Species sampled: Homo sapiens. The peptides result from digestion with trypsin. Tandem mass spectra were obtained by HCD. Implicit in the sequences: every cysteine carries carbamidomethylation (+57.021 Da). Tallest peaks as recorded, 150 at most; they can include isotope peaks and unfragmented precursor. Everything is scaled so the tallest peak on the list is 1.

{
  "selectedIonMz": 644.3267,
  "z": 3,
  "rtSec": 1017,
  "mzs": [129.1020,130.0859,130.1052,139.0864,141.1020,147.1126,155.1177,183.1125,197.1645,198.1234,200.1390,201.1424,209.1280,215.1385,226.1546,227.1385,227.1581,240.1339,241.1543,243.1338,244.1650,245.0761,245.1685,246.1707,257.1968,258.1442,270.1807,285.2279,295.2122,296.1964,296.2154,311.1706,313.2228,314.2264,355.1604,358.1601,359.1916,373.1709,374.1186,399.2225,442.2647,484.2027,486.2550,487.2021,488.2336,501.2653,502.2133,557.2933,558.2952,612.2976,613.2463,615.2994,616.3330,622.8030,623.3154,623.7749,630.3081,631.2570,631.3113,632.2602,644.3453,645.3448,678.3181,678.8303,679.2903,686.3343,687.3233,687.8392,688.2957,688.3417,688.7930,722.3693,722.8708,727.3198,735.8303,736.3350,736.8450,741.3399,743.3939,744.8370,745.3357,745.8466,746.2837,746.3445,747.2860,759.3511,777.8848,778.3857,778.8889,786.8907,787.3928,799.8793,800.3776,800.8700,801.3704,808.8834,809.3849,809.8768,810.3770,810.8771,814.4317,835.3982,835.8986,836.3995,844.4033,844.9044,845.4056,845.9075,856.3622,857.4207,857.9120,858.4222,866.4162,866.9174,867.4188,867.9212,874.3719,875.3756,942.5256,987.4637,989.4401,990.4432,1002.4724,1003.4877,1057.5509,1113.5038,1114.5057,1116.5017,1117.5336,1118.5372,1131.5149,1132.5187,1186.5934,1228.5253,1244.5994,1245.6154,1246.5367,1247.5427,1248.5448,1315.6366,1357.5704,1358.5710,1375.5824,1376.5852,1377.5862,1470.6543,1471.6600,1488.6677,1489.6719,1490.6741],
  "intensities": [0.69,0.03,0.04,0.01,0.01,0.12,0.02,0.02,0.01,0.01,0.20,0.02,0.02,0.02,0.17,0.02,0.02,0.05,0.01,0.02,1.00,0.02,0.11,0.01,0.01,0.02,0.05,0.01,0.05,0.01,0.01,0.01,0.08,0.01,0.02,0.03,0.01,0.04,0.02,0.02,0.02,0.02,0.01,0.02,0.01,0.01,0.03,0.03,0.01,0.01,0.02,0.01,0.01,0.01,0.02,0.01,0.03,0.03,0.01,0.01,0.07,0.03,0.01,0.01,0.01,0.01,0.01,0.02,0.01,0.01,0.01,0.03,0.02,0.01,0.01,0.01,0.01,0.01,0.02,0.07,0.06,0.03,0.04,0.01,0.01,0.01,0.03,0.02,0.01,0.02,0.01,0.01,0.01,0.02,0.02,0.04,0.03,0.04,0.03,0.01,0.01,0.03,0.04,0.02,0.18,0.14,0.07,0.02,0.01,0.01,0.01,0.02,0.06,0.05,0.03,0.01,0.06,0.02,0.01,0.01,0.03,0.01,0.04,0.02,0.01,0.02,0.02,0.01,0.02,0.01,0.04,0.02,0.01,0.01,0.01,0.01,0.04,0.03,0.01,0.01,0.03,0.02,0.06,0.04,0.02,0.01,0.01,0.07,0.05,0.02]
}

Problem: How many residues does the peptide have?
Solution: It has 16 residues.

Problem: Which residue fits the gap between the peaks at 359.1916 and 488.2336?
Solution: Observed difference: 129.0420. Matching residue: glutamate (E). Residue mass: 129.0426.

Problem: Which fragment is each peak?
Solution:
244.1650 → y2
129.1020 → y1-H2O
200.1390 → b2
844.4033 → b14(2+)
226.1546 → y2-H2O
844.9044 → b14(2+) iso1
147.1126 → y1
245.1685 → y2 iso1
313.2228 → b3
845.4056 → b14(2+) iso2
866.4162 → y14(2+)
866.9174 → y14(2+) iso1
295.2122 → b3-H2O
240.1339 → internal EK-H2O
373.1709 → internal DEK
809.8768 → y13(2+)
130.1052 → y1-H2O iso1
835.8986 → b14-H2O(2+) iso1
557.2933 → b5
835.3982 → b14-H2O(2+)
130.0859 → y1-NH3
989.4401 → y8
502.2133 → internal EDEK
810.3770 → y13(2+) iso1
722.3693 → b12(2+)
867.4188 → y14(2+) iso2
358.1601 → internal IED
777.8848 → b13-H2O(2+)
1117.5336 → y9
243.1338 → internal IE
800.8700 → y13-H2O(2+)
442.2647 → b4
183.1125 → b2-NH3
778.3857 → b13-H2O(2+) iso1
845.9075 → b14(2+) iso3
227.1385 → y2-NH3
227.1581 → y2-H2O iso1
258.1442 → internal EK
215.1385 → internal IE-CO
245.0761 → internal ED
722.8708 → b12(2+) iso1
201.1424 → b2 iso1
836.3995 → b14-H2O(2+) iso2
487.2021 → internal IEDE
786.8907 → b13(2+)
801.3704 → y13-H2O(2+) iso1
374.1186 → internal EDE
623.3154 → y10(2+)
687.8392 → y11(2+)
355.1604 → internal DEK-H2O
814.4317 → b7
314.2264 → b3 iso1
359.1916 → y3
990.4432 → y8 iso1
488.2336 → y4
686.3343 → b6
810.8771 → y13(2+) iso2
1118.5372 → y9 iso1
296.1964 → b3-NH3
616.3330 → y5
501.2653 → internal DEKK
285.2279 → a3
1315.6366 → b11
678.8303 → y11-H2O(2+)
787.3928 → b13(2+) iso1
1186.5934 → b10
558.2952 → b5 iso1
486.2550 → internal KIED
867.9212 → y14(2+) iso3
1057.5509 → b9
257.1968 → internal KK
942.5256 → b8
688.3417 → y11(2+) iso1
296.2154 → b3-H2O iso1
246.1707 → y2 iso2
778.8889 → b13-H2O(2+) iso2

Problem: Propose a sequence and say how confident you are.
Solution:
#1 AKIEDEKKDEEKEDPK [99%]

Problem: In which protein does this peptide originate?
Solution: Nucleosome assembly protein 1-like 1 (NAP1L1, P55209), residues 150 to 165.

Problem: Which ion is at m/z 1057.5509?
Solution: At m/z 1057.5509 the ion is b9, which denotes the first 9 residues (AKIEDEKKD), charge 1+.